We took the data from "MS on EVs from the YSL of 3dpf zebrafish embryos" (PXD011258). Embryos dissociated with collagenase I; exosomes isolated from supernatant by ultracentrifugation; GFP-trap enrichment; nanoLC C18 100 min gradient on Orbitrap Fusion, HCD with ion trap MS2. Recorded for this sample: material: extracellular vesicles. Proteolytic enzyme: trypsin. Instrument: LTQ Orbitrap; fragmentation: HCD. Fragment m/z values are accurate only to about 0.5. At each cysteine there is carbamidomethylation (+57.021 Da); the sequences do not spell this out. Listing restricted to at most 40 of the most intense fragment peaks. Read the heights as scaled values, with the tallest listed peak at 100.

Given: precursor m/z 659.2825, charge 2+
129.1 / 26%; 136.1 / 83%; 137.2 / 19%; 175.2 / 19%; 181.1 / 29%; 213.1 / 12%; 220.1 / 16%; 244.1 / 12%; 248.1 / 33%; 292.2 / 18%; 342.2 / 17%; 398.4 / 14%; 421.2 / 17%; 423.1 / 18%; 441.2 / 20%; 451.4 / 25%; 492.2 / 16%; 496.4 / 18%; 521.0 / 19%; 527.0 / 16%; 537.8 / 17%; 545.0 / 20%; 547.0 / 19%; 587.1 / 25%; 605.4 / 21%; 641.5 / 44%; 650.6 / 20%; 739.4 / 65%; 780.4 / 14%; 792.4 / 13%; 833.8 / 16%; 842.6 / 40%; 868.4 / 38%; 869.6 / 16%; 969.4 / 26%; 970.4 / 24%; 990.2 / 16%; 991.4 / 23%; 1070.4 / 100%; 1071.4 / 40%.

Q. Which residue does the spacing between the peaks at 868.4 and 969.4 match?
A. Between the peaks lies a gap of 101.0, matching threonine (T), for which the residue mass is 101.0.

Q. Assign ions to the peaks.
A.
175.2  y1
421.2  y3
492.2  y4
739.4  y6
868.4  y7
969.4  y8
1070.4  y9
248.1  b2
220.1  a2
650.6  prec-H2O²⁺
869.6  y7 iso1
1071.4  y9 iso1

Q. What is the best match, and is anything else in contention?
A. SCTTESCAFVR, 99%

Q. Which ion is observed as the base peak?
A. m/z 1070.4 represents y9, namely the last 9 residues (TTESCAFVR), charge 1+.